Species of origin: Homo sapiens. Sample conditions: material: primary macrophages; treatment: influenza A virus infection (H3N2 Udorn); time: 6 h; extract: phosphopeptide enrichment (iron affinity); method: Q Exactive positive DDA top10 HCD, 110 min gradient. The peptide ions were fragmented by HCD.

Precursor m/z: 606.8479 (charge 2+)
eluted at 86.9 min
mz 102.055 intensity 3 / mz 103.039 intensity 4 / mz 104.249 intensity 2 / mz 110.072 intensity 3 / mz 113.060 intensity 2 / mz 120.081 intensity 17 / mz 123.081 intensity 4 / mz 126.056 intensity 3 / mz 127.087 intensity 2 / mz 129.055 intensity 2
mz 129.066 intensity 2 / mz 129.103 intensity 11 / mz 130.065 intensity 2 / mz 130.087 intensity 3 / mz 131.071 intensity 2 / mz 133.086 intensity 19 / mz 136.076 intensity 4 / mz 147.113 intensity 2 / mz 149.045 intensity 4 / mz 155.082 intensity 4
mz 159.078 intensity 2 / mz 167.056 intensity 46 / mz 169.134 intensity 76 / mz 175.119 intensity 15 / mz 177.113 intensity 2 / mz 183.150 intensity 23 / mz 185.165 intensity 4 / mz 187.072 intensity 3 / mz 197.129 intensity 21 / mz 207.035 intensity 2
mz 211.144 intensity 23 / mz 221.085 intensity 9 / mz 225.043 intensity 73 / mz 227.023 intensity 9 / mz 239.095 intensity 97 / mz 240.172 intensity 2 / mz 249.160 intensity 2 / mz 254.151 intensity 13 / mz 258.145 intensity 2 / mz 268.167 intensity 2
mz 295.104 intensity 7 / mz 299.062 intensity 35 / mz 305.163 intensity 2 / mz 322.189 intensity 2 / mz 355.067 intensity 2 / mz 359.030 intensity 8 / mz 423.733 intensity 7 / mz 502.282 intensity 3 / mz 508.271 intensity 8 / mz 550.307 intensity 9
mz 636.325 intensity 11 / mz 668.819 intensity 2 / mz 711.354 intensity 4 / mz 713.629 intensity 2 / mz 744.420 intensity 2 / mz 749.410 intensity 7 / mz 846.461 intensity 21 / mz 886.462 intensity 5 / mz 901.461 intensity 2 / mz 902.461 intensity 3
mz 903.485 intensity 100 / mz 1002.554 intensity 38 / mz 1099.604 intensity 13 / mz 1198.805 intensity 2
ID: IPVGPIQWFR
Est. probability: 99%
Formula: C60H89N15O12; Calculated monoisotopic mass: 1211.6815 Da; Precursor mass error: -0.2 ppm; Share of listed intensity explained: 39%; Cleavages seen: 9 of 9; Observed mass: 1211.681 Da; Residues the ladder does not order: none
Interpreted peaks:
* 120.08 = imm. F
* 175.12 = y1
* 183.15 = a2
* 211.14 = b2
* 254.15 = PVG internal
* 268.17 = GPI internal
* 305.16 = y2-NH3
* 322.19 = y2
* 423.73 = y6 2+
* 508.27 = y3
* 550.31 = y9 2+
* 636.33 = y4
* 749.41 = y5
* 846.46 = y6
* 886.46 = y7-NH3
* 903.49 = y7
* 1002.55 = y8
* 1099.60 = y9